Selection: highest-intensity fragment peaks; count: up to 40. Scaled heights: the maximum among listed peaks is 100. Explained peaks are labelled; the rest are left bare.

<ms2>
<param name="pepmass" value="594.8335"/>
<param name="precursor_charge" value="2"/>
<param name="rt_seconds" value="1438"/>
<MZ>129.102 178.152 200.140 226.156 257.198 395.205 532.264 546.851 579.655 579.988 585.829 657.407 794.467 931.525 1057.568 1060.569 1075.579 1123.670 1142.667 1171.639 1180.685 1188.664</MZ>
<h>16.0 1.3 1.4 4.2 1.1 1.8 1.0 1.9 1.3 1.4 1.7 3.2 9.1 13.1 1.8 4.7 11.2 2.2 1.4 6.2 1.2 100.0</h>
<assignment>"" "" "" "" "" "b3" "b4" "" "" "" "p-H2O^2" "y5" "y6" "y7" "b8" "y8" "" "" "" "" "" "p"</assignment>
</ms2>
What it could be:
* KEHHQLQRI	0.99
Theoretical neutral mass: 1187.6523 Da
Bond coverage: 5 of 8
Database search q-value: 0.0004
Source protein: Dehydrogenase/reductase SDR family member 2, mitochondrial (DHRS2, Q13268)
Location: 237-245
Species: Homo sapiens
Order not fixed by the main ion series: Q5-R8

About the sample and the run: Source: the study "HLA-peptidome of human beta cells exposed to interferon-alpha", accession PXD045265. Sample species: Homo sapiens. Conditions of this sample: strain: ECN90 beta-cell line; material: pancreatic beta cells; treatment: interferon-alpha; fraction: even HPLC fractions pool. There was no protease digestion in this experiment. The instrument was Q Exactive HF.